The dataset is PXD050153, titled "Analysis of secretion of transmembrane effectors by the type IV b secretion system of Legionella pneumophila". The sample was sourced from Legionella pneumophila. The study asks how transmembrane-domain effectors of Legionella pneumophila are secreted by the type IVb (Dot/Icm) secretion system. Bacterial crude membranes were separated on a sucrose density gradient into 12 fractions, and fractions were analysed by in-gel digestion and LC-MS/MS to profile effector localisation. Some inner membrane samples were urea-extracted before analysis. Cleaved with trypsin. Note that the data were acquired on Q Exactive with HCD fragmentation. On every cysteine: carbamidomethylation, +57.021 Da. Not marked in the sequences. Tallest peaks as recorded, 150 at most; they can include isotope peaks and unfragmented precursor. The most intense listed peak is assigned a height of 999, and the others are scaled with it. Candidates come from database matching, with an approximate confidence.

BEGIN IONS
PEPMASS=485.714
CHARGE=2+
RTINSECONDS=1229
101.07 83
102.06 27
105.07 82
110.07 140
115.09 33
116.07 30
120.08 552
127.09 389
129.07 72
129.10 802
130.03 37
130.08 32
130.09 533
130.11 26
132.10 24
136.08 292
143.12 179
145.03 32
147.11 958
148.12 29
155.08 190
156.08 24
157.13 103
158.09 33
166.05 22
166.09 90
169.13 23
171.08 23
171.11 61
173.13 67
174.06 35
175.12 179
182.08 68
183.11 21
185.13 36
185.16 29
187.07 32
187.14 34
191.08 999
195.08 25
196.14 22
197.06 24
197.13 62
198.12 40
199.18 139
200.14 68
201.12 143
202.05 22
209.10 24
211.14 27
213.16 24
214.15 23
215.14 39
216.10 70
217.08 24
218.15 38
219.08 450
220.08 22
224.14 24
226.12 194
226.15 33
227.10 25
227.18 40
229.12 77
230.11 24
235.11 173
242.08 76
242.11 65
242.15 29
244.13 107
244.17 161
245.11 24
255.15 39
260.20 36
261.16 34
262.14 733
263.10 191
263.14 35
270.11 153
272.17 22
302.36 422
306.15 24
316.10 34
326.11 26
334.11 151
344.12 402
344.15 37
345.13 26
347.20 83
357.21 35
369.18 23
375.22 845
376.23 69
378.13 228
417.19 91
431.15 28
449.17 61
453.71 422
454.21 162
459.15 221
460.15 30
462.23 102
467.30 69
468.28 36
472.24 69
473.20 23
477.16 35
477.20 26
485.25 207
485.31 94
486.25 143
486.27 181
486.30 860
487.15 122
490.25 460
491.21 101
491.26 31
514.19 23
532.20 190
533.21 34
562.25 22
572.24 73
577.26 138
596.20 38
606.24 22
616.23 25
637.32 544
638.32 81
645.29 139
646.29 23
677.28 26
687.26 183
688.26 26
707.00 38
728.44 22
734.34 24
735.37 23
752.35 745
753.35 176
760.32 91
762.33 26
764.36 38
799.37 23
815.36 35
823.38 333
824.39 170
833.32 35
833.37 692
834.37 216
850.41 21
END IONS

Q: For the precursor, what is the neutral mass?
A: The calculation (m/z − 1.00728) × 2 returns 969.413 Da.

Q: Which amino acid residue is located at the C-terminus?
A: K (lysine).

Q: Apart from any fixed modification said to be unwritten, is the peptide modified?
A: Yes. On the peptide: oxidation on M1.

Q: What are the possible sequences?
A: M[Oxidation]ADFDLDK [confident, 99%]

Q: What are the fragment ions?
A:
| m/z | ion |
|---|---|
| 147.11 | y1 |
| 262.14 | y2 |
| 375.22 | y3 |
| 490.25 | y4 |
| 637.32 | y5 |
| 752.35 | y6 |
| 823.38 | y7 |
| 219.08 | b2 |
| 334.11 | b3 |
| 596.20 | b5 |
| 129.10 | y1-H2O |
| 130.09 | y1-NH3 |
| 244.13 | y2-H2O |
| 245.11 | y2-NH3 |
| 357.21 | y3-H2O |
| 472.24 | y4-H2O |
| 734.34 | y6-H2O |
| 155.08 | b2-CH4SO |
| 270.11 | b3-CH4SO |
| 316.10 | b3-H2O |
| 532.20 | b5-CH4SO |
| 645.29 | b6-CH4SO |
| 760.32 | b7-CH4SO |
| 191.08 | a2 |
| 453.71 | precursor-CH4SO(2+) |
| 477.20 | precursor-NH3(2+) |
| 187.07 | int. AD |
| 201.12 | int. DL-CO |
| 229.12 | int. DL |
| 235.11 | int. DF-CO |
| 263.10 | int. DF |
| 344.15 | int. DLD |
| 378.13 | int. DFD |
| 449.17 | int. ADFD |
| 491.21 | int. DFDL |
| 120.08 | immonium F |
| 148.12 | y1 13C |
| 220.08 | b2 13C |
| 263.14 | y2 13C |
| 376.23 | y3 13C |
| 454.21 | precursor-CH4SO(2+) 13C |
| 491.26 | y4 13C |
| 533.21 | b5-CH4SO 13C |
| 638.32 | y5 13C |
| 646.29 | b6-CH4SO 13C |
| 753.35 | y6 13C |
| 824.39 | y7 13C |